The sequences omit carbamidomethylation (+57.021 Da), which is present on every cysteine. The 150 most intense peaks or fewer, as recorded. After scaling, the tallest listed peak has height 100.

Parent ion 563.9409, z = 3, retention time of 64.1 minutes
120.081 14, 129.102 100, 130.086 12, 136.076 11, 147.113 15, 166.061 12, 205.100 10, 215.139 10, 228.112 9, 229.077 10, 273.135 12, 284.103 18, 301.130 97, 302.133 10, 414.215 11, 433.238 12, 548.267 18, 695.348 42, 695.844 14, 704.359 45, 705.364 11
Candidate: YHLEEEGKGVDASGAK, probable
Mods: none | Molecular formula: C72H112N20O27 | Theoretical neutral mass: 1688.8006 Da | Matched intensity: 83% | Cleavages seen: 6 of 15 | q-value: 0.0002 | Protein's organism: Caenorhabditis elegans | Observed mass: 1688.801 Da
Identified fragments:
- 129.102: y1-H2O
- 130.086: y1-NH3
- 136.076: immonium Y
- 147.113: y1
- 273.135: a2
- 301.130: b2
- 302.133: b2+i
- 414.215: b3
- 433.238: y5
- 548.267: y6
- 695.348: y14²⁺
- 695.844: y14²⁺+i
- 704.359: y8
- 705.364: y8+i

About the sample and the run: The sample is from Caenorhabditis elegans. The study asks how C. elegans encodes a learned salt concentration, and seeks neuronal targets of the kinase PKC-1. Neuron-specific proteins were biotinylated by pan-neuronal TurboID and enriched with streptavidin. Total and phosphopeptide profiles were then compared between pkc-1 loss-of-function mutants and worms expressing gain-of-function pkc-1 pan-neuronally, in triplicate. Conditions of this sample: material: whole animals, neuronal proteins labelled by TurboID; genotype: pkc-1(nj3) loss of function; pan-neuronal TurboID; time: young adult; extract: streptavidin-enriched proteins, total peptides. Proteins were subjected to digestion with trypsin. Precursors were fragmented using HCD; instrument: Q Exactive HF.